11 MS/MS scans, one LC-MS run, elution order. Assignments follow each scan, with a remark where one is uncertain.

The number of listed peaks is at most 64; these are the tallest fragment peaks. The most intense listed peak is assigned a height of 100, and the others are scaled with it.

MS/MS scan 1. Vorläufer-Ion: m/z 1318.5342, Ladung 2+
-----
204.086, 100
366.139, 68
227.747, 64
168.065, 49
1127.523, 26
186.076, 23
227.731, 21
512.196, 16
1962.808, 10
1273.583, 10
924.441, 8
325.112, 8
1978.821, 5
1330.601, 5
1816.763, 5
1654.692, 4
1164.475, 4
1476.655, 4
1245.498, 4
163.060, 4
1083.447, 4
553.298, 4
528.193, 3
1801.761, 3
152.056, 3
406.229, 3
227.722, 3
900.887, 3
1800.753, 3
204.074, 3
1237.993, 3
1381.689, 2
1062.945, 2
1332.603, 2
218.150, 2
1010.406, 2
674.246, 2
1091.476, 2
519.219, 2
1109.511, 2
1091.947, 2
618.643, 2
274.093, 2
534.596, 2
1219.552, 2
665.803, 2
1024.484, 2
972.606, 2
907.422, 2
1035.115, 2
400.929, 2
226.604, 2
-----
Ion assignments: y2 = 218.15 | y4 = 406.23 | y5 = 553.30 | b4 = 519.22 | oxonium HexNAc-2H2O = 168.07 | oxonium HexNAc-H2O = 186.08 | oxonium HexNAc = 204.09 | oxonium HexHexNAc = 366.14 | oxonium HexHexNAcFuc = 512.20 | oxonium Hex2HexNAc = 528.19 | Y2++ = 665.80 | Y0 = 924.44 | Y1 = 1127.52 | Y1+Fuc = 1273.58 | Y2 = 1330.60 | Y2+Fuc = 1476.66 | Y4 = 1654.69 | Y5 = 1816.76
Interpretation: EQNFTSAK, glycosylated (about 1712 Da of glycan, composition uncertain)
Posterior probability: 0.90
Other possibilities: nothing close
Observed mass: 2635.054 Da

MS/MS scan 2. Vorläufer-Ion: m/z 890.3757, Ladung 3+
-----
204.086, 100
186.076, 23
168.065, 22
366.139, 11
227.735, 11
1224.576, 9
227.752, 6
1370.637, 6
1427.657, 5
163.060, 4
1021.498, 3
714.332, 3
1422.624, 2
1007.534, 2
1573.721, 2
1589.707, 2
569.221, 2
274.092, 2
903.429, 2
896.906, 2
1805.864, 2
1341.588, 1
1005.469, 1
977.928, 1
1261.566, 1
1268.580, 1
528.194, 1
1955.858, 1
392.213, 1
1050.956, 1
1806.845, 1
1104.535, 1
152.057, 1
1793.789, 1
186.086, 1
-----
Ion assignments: none
Interpretation: none found
Observed mass: 2668.105 Da

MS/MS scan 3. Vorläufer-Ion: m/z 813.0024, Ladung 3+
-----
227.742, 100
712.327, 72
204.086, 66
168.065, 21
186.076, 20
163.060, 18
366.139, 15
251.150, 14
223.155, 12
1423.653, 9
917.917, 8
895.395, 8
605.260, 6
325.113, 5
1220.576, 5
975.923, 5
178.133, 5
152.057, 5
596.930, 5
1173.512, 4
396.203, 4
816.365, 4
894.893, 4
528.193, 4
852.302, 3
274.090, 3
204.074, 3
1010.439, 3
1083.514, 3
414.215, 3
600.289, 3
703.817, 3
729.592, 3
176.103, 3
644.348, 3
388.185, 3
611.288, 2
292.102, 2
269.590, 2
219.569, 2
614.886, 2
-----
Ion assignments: y9 = 1083.51 | b2 = 251.15 | b3 = 414.22 | b4 = 600.29 | b6 = 816.37 | y4-NH3 = 388.19 | b3-H2O = 396.20 | a2 = 223.16 | oxonium HexNAc-2H2O = 168.07 | oxonium HexNAc-H2O = 186.08 | oxonium HexNAc = 204.09 | oxonium HexHexNAc = 366.14 | oxonium Hex2HexNAc = 528.19 | Y3+++ = 596.93 | Y1++ = 712.33 | Y3++ = 894.89 | Y4++ = 975.92 | Y0 = 1220.58 | Y1 = 1423.65 | Y3++ iso1 = 895.40
Interpretation: HIYWTDSGNK, glycosylated (about 1216 Da of glycan, composition uncertain)
Posterior probability: 0.90
Other possibilities: nothing close
Observed mass: 2435.985 Da

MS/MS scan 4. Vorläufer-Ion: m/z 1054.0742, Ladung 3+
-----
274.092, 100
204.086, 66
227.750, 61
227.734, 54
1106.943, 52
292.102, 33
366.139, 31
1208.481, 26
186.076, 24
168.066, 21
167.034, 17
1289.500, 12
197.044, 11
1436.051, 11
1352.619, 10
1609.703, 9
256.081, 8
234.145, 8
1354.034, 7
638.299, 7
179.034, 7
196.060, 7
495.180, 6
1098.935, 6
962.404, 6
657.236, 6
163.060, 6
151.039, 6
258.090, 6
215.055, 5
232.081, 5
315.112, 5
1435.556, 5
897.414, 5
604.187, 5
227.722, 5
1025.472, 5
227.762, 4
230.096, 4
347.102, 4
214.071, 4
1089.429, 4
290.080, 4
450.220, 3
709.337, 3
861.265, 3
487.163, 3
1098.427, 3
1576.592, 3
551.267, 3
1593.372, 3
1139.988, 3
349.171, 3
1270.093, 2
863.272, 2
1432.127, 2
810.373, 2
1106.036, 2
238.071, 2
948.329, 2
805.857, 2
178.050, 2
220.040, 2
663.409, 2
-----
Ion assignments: y2 = 234.15 | y3 = 349.17 | y4 = 450.22 | y5 = 551.27 | y6 = 638.30 | y7 = 709.34 | y9 = 897.41 | y10 = 1025.47 | y13 = 1352.62 | y15 = 1609.70 | y18++ = 962.40 | b2 = 290.08 | b3 = 347.10 | b5 = 604.19 | b7 = 861.27 | oxonium HexNAc-2H2O = 168.07 | oxonium HexNAc-H2O = 186.08 | oxonium HexNAc = 204.09 | oxonium NeuAc-H2O = 274.09 | oxonium NeuAc = 292.10 | oxonium HexHexNAc = 366.14 | oxonium HexHexNAcNeuAc = 657.24 | Y0++ = 1106.94 | Y1++ = 1208.48 | int. PC[+57.0215]-CO = 230.10 | int. PC[+57.0215] = 258.09 | int. GPC[+57.0215] = 315.11
Interpretation: C[+57.0215]EGPC[+57.0215]PC[+57.0215]PTEQSTASTTDSK with O-linked sugar of composition HexNAc1Hex1NeuAc2 (+947.323 Da); the site is not settled
Posterior probability: 0.90
Other possibilities: nothing close
Observed mass: 3159.201 Da

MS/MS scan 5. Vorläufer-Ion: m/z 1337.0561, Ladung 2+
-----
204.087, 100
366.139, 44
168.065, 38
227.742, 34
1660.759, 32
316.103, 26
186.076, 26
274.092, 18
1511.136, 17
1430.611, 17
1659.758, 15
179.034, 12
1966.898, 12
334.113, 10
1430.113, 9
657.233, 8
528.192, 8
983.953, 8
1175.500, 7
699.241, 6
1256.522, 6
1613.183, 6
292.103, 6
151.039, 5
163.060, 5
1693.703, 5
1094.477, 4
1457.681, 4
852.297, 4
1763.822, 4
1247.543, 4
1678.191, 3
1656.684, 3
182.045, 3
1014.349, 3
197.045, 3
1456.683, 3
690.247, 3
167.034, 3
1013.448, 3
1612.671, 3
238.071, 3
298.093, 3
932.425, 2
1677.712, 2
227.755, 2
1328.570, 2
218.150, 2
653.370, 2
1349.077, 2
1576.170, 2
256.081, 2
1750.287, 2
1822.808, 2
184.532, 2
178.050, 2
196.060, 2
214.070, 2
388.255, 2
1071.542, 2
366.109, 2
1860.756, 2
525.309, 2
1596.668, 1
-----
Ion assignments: none
Interpretation: no confident match
Observed mass: 2672.098 Da

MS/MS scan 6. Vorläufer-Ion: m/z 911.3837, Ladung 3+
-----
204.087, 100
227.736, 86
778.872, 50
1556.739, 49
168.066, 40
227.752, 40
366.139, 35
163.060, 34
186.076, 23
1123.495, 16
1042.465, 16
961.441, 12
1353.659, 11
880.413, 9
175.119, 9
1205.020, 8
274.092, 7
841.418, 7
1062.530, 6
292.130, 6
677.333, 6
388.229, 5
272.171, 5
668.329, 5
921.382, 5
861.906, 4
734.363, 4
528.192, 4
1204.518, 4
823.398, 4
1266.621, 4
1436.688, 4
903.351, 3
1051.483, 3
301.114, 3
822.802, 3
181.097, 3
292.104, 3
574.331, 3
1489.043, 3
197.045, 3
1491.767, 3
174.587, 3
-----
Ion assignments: y1 = 175.12 | y3 = 388.23 | y5 = 574.33 | y6 = 734.36 | y9 = 1062.53 | b2 = 292.13 | oxonium HexNAc-2H2O = 168.07 | oxonium HexNAc-H2O = 186.08 | oxonium HexNAc = 204.09 | oxonium HexHexNAc = 366.14 | oxonium Hex2HexNAc = 528.19 | Y0++ = 677.33 | Y1++ = 778.87 | Y2++ = 880.41 | Y3++ = 961.44 | Y4++ = 1042.47 | Y5++ = 1123.50 | Y0 = 1353.66 | Y1 = 1556.74
Interpretation: YQTLNC[+57.0215]SVNVR with an N-glycan of about 1378 Da, composition not settled
Posterior probability: 0.90
Other possibilities: nothing close
Observed mass: 2731.129 Da

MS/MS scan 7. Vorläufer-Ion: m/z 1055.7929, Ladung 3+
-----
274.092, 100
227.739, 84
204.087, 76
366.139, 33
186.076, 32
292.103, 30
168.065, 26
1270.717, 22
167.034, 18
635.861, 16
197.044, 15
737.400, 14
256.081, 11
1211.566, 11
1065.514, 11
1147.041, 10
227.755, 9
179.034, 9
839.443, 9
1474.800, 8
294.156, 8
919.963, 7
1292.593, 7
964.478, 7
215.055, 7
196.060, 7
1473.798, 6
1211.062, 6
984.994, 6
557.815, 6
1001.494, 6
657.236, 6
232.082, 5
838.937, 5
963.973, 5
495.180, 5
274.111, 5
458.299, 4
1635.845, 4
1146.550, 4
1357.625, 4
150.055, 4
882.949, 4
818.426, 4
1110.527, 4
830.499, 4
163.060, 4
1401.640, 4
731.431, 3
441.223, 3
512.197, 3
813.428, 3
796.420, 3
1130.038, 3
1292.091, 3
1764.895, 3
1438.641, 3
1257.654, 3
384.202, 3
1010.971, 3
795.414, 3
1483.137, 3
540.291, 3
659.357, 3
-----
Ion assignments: y4 = 458.30 | y7 = 731.43 | y8 = 830.50 | y10++ = 557.82 | b3 = 294.16 | b4 = 441.22 | b5 = 540.29 | b8 = 813.43 | b8-H2O = 795.41 | oxonium HexNAc-2H2O = 168.07 | oxonium HexNAc-H2O = 186.08 | oxonium HexNAc = 204.09 | oxonium NeuAc-H2O = 274.09 | oxonium NeuAc = 292.10 | oxonium HexHexNAc = 366.14 | Y0++ = 635.86 | oxonium HexHexNAcNeuAc = 657.24 | Y1++ = 737.40 | Y0 = 1270.72 | Y1 = 1473.80 | int. VHF = 384.20 | Y1 iso1 = 1474.80
Interpretation: GVHFVTTAPTLK + O-linked sugar of composition HexNAc2Hex2NeuAc4 (+1894.646 Da) (site open)
Posterior probability: 0.90
Other possibilities: nothing close
Observed mass: 3164.357 Da

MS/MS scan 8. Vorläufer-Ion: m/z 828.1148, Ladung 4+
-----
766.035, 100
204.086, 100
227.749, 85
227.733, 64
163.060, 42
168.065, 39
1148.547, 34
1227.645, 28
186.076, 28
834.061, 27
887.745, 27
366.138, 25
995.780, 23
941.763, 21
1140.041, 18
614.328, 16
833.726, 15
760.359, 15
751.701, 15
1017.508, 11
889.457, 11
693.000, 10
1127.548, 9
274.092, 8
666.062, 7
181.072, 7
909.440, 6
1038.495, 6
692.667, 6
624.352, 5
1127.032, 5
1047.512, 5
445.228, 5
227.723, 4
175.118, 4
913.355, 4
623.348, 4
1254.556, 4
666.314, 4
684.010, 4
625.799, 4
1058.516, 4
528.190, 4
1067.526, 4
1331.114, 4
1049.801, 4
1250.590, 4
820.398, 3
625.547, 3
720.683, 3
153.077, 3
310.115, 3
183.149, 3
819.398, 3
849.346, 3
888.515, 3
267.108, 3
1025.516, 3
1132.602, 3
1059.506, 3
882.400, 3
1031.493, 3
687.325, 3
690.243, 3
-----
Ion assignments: y1 = 175.12 | y5 = 623.35 | y7 = 889.46 | y7++ = 445.23 | y8 = 1017.51 | y10 = 1227.65 | y10++ = 614.33 | b2 = 267.11 | oxonium HexNAc-2H2O = 168.07 | oxonium HexNAc-H2O = 186.08 | oxonium HexNAc = 204.09 | oxonium HexHexNAc = 366.14 | oxonium Hex2HexNAc = 528.19 | Y0+++ = 684.01 | Y1+++ = 751.70 | Y2+++ = 819.40
Interpretation: HENNTNLPIQHEFSLTR plus an N-glycan near 1257 Da; its composition is open, taking the precursor as the M+2 isotope peak
Posterior probability: 0.90
Other possibilities: nothing close
Observed mass: 3308.430 Da

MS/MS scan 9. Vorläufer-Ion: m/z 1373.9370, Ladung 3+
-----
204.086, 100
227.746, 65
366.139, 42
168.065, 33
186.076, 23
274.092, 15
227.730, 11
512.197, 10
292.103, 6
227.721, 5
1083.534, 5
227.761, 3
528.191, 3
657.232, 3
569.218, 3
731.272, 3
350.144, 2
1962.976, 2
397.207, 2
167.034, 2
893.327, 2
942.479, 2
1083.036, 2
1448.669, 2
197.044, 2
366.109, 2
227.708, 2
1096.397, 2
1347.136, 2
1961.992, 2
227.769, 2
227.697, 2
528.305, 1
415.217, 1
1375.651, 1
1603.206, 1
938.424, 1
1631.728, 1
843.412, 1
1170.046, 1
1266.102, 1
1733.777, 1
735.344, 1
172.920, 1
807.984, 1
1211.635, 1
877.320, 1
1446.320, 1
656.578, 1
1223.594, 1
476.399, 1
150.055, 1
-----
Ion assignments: y6 = 735.34 | b4 = 415.22 | b5 = 528.31 | b8 = 843.41 | b9 = 942.48 | b4-H2O = 397.21 | oxonium HexNAc-2H2O = 168.07 | oxonium HexNAc-H2O = 186.08 | oxonium HexNAc = 204.09 | oxonium NeuAc-H2O = 274.09 | oxonium NeuAc = 292.10 | oxonium HexHexNAc = 366.14 | oxonium Hex2HexNAc = 528.19 | oxonium HexHexNAcNeuAc = 657.23 | Y1++ = 1083.04 | Y0 = 1961.99 | Y1++ iso1 = 1083.53
Interpretation: DVTVIEGEVATISC[+57.0215]QVNK with an N-glycan of about 2158 Da, composition not settled
Posterior probability: 0.90
Other possibilities: nothing close
Observed mass: 4118.789 Da

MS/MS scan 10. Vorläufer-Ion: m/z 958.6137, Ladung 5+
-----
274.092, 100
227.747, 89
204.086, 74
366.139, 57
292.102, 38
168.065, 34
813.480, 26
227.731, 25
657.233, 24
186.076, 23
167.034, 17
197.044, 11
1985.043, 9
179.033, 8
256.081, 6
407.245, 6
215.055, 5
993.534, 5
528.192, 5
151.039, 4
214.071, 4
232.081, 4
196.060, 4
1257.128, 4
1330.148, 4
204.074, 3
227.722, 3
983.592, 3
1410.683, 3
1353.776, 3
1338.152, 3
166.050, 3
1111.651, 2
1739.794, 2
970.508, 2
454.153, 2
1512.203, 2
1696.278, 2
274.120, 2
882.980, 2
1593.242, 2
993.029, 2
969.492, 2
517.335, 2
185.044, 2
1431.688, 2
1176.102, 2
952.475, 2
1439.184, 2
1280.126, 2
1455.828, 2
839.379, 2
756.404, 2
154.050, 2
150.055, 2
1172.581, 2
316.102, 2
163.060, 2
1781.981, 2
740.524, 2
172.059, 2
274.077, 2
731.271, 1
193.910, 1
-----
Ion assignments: y5 = 517.34 | y9 = 813.48 | y9++ = 407.25 | y11 = 983.59 | y12 = 1111.65 | y14 = 1353.78 | b9 = 969.49 | b8-NH3 = 839.38 | b9-NH3 = 952.48 | oxonium HexNAc-2H2O = 168.07 | oxonium HexNAc-H2O = 186.08 | oxonium HexNAc = 204.09 | oxonium NeuAc-H2O = 274.09 | oxonium NeuAc = 292.10 | oxonium HexHexNAc = 366.14 | oxonium Hex2HexNAc = 528.19 | oxonium HexHexNAcNeuAc = 657.23 | Y1++ = 993.03 | Y0 = 1781.98 | Y1 = 1985.04
Interpretation: NNVTEIQGIPGAASGLIK plus an N-glycan near 3007 Da; its composition is open
Posterior probability: 0.90
Other possibilities: nothing close
Observed mass: 4788.032 Da

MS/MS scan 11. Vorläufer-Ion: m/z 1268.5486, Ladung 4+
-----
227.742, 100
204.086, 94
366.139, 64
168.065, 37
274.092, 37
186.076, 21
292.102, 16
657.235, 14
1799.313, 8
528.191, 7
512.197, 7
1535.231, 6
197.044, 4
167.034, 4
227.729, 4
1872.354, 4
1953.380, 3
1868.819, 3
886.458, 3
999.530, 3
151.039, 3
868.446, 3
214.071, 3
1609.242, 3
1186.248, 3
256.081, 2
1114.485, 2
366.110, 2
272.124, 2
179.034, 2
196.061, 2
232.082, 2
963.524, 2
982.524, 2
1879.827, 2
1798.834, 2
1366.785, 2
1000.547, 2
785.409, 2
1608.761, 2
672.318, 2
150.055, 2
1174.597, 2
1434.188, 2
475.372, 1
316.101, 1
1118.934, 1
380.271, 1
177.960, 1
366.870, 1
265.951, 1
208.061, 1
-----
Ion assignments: y10 = 1114.49 | b3 = 272.12 | b7 = 672.32 | b8 = 785.41 | b9 = 886.46 | b10 = 999.53 | b9-H2O = 868.45 | oxonium HexNAc-2H2O = 168.07 | oxonium HexNAc-H2O = 186.08 | oxonium HexNAc = 204.09 | oxonium NeuAc-H2O = 274.09 | oxonium NeuAc = 292.10 | oxonium HexHexNAc = 366.14 | oxonium Hex2HexNAc = 528.19 | oxonium HexHexNAcNeuAc = 657.24 | Y1++ = 1535.23 | Y4++ = 1798.83 | Y5++ = 1879.83
Interpretation: AEALGETLTLPGLVSADNGTYTC[+57.0215]EAANK, glycosylated (about 2205 Da of glycan, composition uncertain)
Posterior probability: 0.90
Other possibilities: nothing close
Observed mass: 5070.165 Da

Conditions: Proteolysis was carried out with trypsin. Peptide fragmentation: HCD.